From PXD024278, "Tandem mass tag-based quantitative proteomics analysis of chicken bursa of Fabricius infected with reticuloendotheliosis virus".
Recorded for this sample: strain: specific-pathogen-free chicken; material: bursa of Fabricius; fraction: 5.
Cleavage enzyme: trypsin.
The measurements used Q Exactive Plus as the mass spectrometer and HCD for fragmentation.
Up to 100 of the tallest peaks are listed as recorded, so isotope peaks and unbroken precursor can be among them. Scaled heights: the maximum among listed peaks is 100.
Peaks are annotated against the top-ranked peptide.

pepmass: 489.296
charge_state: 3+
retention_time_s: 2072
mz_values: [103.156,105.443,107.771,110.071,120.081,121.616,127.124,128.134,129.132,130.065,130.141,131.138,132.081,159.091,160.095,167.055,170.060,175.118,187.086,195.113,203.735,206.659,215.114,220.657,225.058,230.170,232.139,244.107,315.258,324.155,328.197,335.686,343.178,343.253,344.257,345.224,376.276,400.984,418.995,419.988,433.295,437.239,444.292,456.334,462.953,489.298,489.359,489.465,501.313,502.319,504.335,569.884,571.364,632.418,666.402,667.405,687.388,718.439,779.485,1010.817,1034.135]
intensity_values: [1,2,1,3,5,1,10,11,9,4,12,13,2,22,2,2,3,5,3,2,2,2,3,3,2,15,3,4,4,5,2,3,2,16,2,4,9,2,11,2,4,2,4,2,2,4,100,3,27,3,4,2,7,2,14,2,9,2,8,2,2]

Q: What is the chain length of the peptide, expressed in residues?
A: The peptide has 11 residues.

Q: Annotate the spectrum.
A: 127.124 tag reporter, 128.134 tag reporter, 129.132 tag reporter, 130.141 tag reporter, 131.138 tag reporter, 159.091 imm(W), 160.095 imm(W)+i, 175.118 y1, 195.113 PP internal, 215.114 y2-17, 230.170 whole tag, 232.139 y2, 244.107 WG internal, 315.258 a1, 324.155 PPE internal, 328.197 y3-17, 335.686 y6-17^2, 343.178 WGV internal, 343.253 b1, 344.257 b1+i, 345.224 y3, 437.239 PPEL internal, 444.292 y4, 489.298 p^3, 501.313 y5, 502.319 y5+i, 666.402 b4, 667.405 b4+i, 687.388 y6, 779.485 b5

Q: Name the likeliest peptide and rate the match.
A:
1. [TMT6plex]-LPPELWGVLGR, probability 99%

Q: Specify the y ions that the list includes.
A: y1, y2, y3, y4, y5 and y6.

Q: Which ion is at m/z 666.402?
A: You are looking at b4 at m/z 666.402, which corresponds to the first 4 residues (LPPE), charge 1+.

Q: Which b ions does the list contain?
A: b1, b4 and b5.